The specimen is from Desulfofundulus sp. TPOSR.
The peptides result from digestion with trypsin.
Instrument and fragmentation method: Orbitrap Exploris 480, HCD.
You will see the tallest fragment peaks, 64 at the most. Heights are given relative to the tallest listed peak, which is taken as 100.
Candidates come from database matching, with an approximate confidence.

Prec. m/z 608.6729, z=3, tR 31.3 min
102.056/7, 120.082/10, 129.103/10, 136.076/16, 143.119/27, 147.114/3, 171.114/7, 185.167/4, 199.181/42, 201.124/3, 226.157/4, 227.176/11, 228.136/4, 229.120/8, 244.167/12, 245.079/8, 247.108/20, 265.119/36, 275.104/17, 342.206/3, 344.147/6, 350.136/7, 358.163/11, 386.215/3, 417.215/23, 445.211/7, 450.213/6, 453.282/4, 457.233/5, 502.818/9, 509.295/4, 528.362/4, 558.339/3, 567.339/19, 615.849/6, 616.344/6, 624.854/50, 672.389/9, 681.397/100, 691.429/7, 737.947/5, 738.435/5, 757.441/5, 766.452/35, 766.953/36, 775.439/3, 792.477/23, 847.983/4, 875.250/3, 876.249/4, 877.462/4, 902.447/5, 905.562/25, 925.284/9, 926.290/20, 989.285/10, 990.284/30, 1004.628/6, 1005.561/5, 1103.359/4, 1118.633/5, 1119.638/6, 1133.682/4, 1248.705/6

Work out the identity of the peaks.
147.114 (y1 +K), 244.167 (y2 +P), 528.362 (y4 +RK), 691.429 (y5 +Y), 792.477 (y6 +T), 905.562 (y7 +L), 453.282 (y7++), 1004.628 (y8 +V), 502.818 (y8++), 1133.682 (y9 +E), 567.339 (y9++), 1248.705 (y10 +D), 624.854 (y10++), 681.397 (y11++ +I), 737.947 (y12++ +I), 766.452 (y13++ +G), 847.983 (y14++ +Y), 350.136 (b3 +EYG), 129.103 (y1-H2O), 226.157 (y2-H2O), 775.439 (y6-NH3), 558.339 (y9-H2O++), 615.849 (y10-H2O++), 616.344 (y10-NH3++), 672.389 (y11-H2O++), 757.441 (y13-H2O++), 275.104 (b2-H2O), 445.211 (b4-H2O), 102.056 (a1), 265.119 (a2), 143.119 (internal-GI-CO), 171.114 (internal-GI), 199.181 (internal-II-CO), 201.124 (internal-ID-CO), 227.176 (internal-II), 229.120 (internal-ID), 245.079 (internal-DE), 342.206 (internal-IID), 344.147 (internal-DEV), 358.163 (internal-IDE), 457.233 (internal-IDEV), 136.076 (Imm-Y), 766.953 (y13++ isotope)

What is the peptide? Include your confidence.
EYGIIDEVLTYRKPK
Certainty: 0.99

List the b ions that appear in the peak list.
b3.